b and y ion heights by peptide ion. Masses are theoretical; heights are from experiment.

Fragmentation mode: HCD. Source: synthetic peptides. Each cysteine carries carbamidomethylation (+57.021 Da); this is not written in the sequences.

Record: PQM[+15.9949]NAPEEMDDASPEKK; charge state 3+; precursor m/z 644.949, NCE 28
(1149.51,95)[y10] (1020.47,266)[y9] (913.37,330)[b8] (889.43,605)[y8] (854.36,239)[y15^2+] (784.33,277)[b7]
(774.40,287)[y7] (688.31,384)[y12^2+] (659.37,209)[y6] (588.34,175)[y5] (575.26,125)[y10^2+] (558.23,1000)[b5]
(510.74,251)[y9^2+] (501.30,293)[y4] (487.20,143)[b4] (445.22,167)[y8^2+] (387.70,104)[y7^2+] (373.15,112)[b3]
(330.19,105)[y6^2+] (275.21,176)[y2] (251.16,92)[y4^2+] (226.12,129)[b2] (147.11,139)[y1]

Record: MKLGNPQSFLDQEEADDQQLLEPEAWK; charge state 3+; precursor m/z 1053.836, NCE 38
(1471.71,16)[y12] (1359.67,15)[b12] (1231.61,62)[b11] (1116.59,46)[b10] (1113.59,15)[y9] (1003.50,63)[b9]
(985.54,91)[y8] (872.45,130)[y7] (856.43,50)[b8] (769.40,51)[b7] (759.37,117)[y6] (744.86,16)[b13^2+]
(641.34,17)[b6] (630.32,1000)[y5] (616.31,17)[b11^2+] (544.29,162)[b5] (533.27,84)[y4] (430.25,26)[b4]
(404.23,387)[y3] (373.23,75)[b3] (333.19,431)[y2] (260.14,100)[b2] (147.11,190)[y1]

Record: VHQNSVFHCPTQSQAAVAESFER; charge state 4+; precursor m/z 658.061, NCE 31
(979.48,179)[y9] (946.45,86)[b17^2+] (908.45,313)[y8] (896.91,264)[b16^2+] (861.39,315)[b15^2+] (837.41,567)[y7]
(825.88,243)[b14^2+] (761.85,176)[b13^2+] (738.34,1000)[y6] (718.33,352)[b12^2+] (667.30,462)[y5] (665.34,51)[b6]
(654.30,115)[b11^2+] (574.60,176)[b15^3+] (555.25,79)[b9^2+] (554.28,45)[y10^2+] (538.26,399)[y4] (508.23,134)[b13^3+]
(490.25,43)[y9^2+] (479.22,34)[b12^3+] (475.24,68)[b8^2+] (451.23,93)[y3] (365.19,41)[b3] (304.16,35)[y2]
(237.13,175)[b2] (226.12,111)[y3^2+] (175.12,155)[y1]

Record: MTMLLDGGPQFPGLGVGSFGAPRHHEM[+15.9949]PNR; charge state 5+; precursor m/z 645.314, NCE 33
(1191.55,33)[b11] (1044.49,92)[b10] (1016.50,97)[y19^2+] (967.97,207)[y18^2+] (939.46,87)[y17^2+] (882.92,362)[y16^2+]
(854.42,134)[b25^3+] (854.41,134)[y15^2+] (819.37,94)[b8] (804.88,725)[y14^2+] (776.37,204)[y13^2+] (732.85,216)[y12^2+]
(727.03,72)[y20^3+] (705.33,59)[b6] (678.00,1000)[y19^3+] (659.32,405)[y11^2+] (630.80,46)[y10^2+] (626.64,101)[y17^3+]
(595.29,184)[y9^2+] (590.30,125)[b5] (588.95,129)[y16^3+] (569.94,47)[y15^3+] (536.92,145)[y14^3+] (533.25,49)[y4]
(517.91,72)[y13^3+] (488.90,51)[y12^3+] (477.22,160)[b4] (400.18,56)[y6^2+] (397.19,17)[y9^3+] (386.21,48)[y3]
(364.14,140)[b3] (289.16,21)[y2] (233.10,167)[b2] (175.12,114)[y1]

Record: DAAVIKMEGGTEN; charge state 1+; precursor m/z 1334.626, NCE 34
(1219.60,20)[y12] (1202.57,23)[b12] (1148.56,16)[y11] (1077.52,24)[y10] (978.46,76)[y9] (972.48,17)[b10]
(915.46,42)[b9] (865.37,234)[y8] (858.44,158)[b8] (737.28,37)[y7] (729.40,280)[b7] (606.24,20)[y6]
(598.36,29)[b6] (477.19,15)[y5] (470.26,258)[b5] (357.18,1000)[b4] (258.11,720)[b3] (187.07,95)[b2]

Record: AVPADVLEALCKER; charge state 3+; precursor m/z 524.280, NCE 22
(1018.53,4)[y8] (905.45,2)[y7] (776.41,2)[y6] (705.37,3)[y5] (700.86,1000)[y12^2+] (652.34,31)[y11^2+]
(616.82,34)[y10^2+] (592.29,5)[y4] (559.31,6)[y9^2+] (509.77,7)[y8^2+] (453.23,6)[y7^2+] (432.26,2)[y3]
(388.71,10)[y6^2+] (175.12,2)[y1] (171.11,100)[b2]

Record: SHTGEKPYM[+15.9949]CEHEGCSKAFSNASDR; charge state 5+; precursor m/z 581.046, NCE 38
(1299.57,32)[y12] (1001.40,36)[y17^2+] (995.49,51)[y9] (927.88,53)[y16^2+] (867.40,265)[y8] (796.36,352)[y7]
(783.34,45)[y14^2+] (714.81,69)[y13^2+] (650.29,254)[y12^2+] (649.29,544)[y6] (640.30,36)[b6] (562.26,319)[y5]
(524.23,28)[b9^2+] (512.21,73)[b5] (448.22,395)[y4] (383.17,45)[b4] (377.18,312)[y3] (326.15,166)[b3]
(290.15,46)[y2] (225.10,1000)[b2] (175.12,296)[y1]

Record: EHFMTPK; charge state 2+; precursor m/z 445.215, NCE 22
(646.27,181)[b5] (623.32,1000)[y5] (476.25,278)[y4] (414.18,204)[b3] (380.69,490)[y6^2+] (345.21,216)[y3]
(267.11,604)[b2] (244.17,353)[y2] (147.11,304)[y1]

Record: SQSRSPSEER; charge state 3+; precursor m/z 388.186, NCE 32
(704.32,169)[y6] (617.29,225)[y5] (538.26,160)[y9^2+] (520.24,151)[y4] (474.23,1000)[y8^2+] (433.20,143)[y3]
(430.71,78)[y7^2+] (309.15,84)[y5^2+] (304.16,289)[y2] (216.10,62)[b2] (175.12,434)[y1]

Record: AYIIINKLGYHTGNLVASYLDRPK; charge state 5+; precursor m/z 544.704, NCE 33
(1433.77,20)[y13] (1332.73,29)[y12] (1324.73,20)[y23^2+] (1073.57,34)[y19^2+] (1048.58,123)[y9] (1016.55,51)[y18^2+]
(952.50,134)[y17^2+] (949.51,844)[y8] (895.96,138)[y16^2+] (878.47,701)[y7] (867.45,25)[y15^2+] (836.46,96)[b15^2+]
(791.44,515)[y6] (785.92,64)[y14^2+] (779.92,137)[b14^2+] (753.75,136)[y20^3+] (717.39,78)[y13^2+] (716.05,103)[y19^3+]
(678.04,32)[y18^3+] (666.87,71)[y12^2+] (638.36,35)[y11^2+] (635.34,82)[y17^3+] (628.38,1000)[y5] (597.64,26)[y16^3+]
(524.79,73)[y9^2+] (524.28,24)[y14^3+] (515.29,812)[y4] (475.26,264)[y8^2+] (461.28,65)[b4] (439.74,285)[y7^2+]
(400.27,357)[y3] (396.22,256)[y6^2+] (348.19,244)[b3] (314.69,149)[y5^2+] (258.15,44)[y4^2+] (244.17,123)[y2]
(235.11,811)[b2] (200.64,52)[y3^2+] (147.11,76)[y1]